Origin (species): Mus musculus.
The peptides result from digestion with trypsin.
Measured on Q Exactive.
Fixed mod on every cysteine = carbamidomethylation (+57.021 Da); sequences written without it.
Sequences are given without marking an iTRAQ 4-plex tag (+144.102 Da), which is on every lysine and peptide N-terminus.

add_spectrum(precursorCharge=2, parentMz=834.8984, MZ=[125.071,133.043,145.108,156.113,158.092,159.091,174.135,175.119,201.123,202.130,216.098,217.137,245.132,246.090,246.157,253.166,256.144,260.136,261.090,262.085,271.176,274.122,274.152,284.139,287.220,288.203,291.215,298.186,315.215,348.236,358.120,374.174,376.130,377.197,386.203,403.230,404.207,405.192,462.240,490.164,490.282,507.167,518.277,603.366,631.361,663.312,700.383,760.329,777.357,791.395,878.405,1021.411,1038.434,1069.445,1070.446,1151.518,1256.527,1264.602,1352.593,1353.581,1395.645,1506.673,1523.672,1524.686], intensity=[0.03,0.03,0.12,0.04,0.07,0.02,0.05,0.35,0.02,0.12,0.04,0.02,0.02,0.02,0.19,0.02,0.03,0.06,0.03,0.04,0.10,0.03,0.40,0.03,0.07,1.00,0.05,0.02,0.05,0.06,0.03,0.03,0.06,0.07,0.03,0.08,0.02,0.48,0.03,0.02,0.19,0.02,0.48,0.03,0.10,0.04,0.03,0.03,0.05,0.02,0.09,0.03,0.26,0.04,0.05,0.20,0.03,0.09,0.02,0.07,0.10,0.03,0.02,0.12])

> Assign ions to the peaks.
133.04 is immonium C(cam), 145.11 is cleaved tag, 158.09 is y1-NH3+, 175.12 is y1+, 216.10 is internal TN, 217.14 is internal ML-CO, 245.13 is internal ML, 246.09 is internal NM, 246.16 is a1+, 261.09 is internal ME, 262.09 is internal CT, 271.18 is y2-NH3+, 274.12 is internal IC, 274.15 is b1+, 288.20 is y2+, 358.12 is internal CTN-H2O, 376.13 is internal CTN, 377.20 is a2+, 386.20 is y3-NH3+, 403.23 is y3+, 405.19 is b2+, 490.16 is internal NMED, 490.28 is a3+, 507.17 is internal CTNM, 518.28 is b3+, 603.37 is a4+, 631.36 is b4+, 663.31 is y5+, 760.33 is y6-NH3+, 777.36 is y6+, 791.40 is b5+, 878.41 is y7+, 1021.41 is y8-NH3+, 1038.43 is y8+, 1151.52 is y9+, 1264.60 is y10+, 1395.65 is y11+

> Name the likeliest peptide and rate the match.
EMLICTNMEDLR
Confidence: high
Other candidates: none

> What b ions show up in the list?
b1, b2, b3, b4 and b5.

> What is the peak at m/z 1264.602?
That's y10+ at m/z 1264.602, in other words the last 10 residues (LICTNMEDLR), charge 1+.

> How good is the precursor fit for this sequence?
Using the theoretical m/z of 834.8974, one obtains an error of +1.2 ppm.